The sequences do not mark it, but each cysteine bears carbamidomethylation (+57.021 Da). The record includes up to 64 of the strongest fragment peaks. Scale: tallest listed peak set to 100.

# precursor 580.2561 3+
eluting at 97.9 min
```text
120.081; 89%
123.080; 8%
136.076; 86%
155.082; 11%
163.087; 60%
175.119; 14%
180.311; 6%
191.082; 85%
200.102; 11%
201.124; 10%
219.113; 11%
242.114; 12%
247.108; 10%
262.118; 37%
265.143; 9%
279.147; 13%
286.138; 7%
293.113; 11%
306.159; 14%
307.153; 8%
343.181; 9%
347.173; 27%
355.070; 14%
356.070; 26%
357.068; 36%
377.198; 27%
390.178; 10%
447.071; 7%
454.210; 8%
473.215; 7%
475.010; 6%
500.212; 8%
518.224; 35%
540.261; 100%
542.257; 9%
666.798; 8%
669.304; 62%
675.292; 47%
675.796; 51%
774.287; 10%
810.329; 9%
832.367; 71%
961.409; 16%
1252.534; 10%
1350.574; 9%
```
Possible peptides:
#1 [+43.0058]-FAQPGSFEYEYAMR (99%)
Intensity explained: 76%
Protein match: Non-POU domain-containing octamer-binding protein (NONO, Q15233)
Ion assignments:
```text
120.081; 89% "imm F"
123.080; 8% "unassigned"
136.076; 86% "imm Y"
155.082; 11% "int. PG"
163.087; 60% "a1"
175.119; 14% "y1"
180.311; 6% "unassigned"
191.082; 85% "b1"
200.102; 11% "int. AQ"
201.124; 10% "unassigned"
219.113; 11% "unassigned"
242.114; 12% "int. PGS"
247.108; 10% "unassigned"
262.118; 37% "b2"
265.143; 9% "unassigned"
279.147; 13% "unassigned"
286.138; 7% "unassigned"
293.113; 11% "int. EY"
306.159; 14% "y2"
307.153; 8% "unassigned"
343.181; 9% "unassigned"
347.173; 27% "unassigned"
355.070; 14% "unassigned"
356.070; 26% "unassigned"
357.068; 36% "unassigned"
377.198; 27% "y3"
390.178; 10% "b3"
447.071; 7% "unassigned"
454.210; 8% "unassigned"
473.215; 7% "unassigned"
475.010; 6% "unassigned"
500.212; 8% "unassigned"
518.224; 35% "int. PGSFE"
540.261; 100% "y4"
542.257; 9% "unassigned"
666.798; 8% "unassigned"
669.304; 62% "y5"
675.292; 47% "y11++"
675.796; 51% "y11++ M+1"
774.287; 10% "unassigned"
810.329; 9% "unassigned"
832.367; 71% "y6"
961.409; 16% "y7"
1252.534; 10% "y10"
1350.574; 9% "unassigned"
```

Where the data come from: The origin of the sample is Homo sapiens. The sample: strain: U2OS; extract: His10-SUMO-2 conjugate purification (denaturing). Proteins were proteolysed with trypsin. Fragmentation technique: HCD.